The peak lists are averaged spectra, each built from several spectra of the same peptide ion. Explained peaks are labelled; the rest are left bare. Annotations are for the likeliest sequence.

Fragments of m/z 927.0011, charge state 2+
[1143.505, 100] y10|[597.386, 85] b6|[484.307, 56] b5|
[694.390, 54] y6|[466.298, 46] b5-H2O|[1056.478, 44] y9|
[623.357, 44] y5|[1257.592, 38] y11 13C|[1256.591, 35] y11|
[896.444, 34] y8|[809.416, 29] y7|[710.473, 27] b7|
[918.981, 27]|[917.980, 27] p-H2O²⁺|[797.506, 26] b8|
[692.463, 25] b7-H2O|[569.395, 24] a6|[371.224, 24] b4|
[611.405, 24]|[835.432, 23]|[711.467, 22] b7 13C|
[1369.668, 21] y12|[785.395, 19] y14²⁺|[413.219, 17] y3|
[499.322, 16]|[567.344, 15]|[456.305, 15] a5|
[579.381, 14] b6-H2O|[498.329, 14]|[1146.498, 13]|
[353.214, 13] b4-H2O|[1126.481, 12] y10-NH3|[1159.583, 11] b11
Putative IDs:
1. ALVSLLLSC[+57.0215]SDAPLHTR: 99%
Mods: carbamidomethylation on C9 | Formula: C80H137N23O25S | Residues the ladder does not order: A1-V3, P13-L14, H15-R17

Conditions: Source species: Zea mays. Which fragmentation method? CID.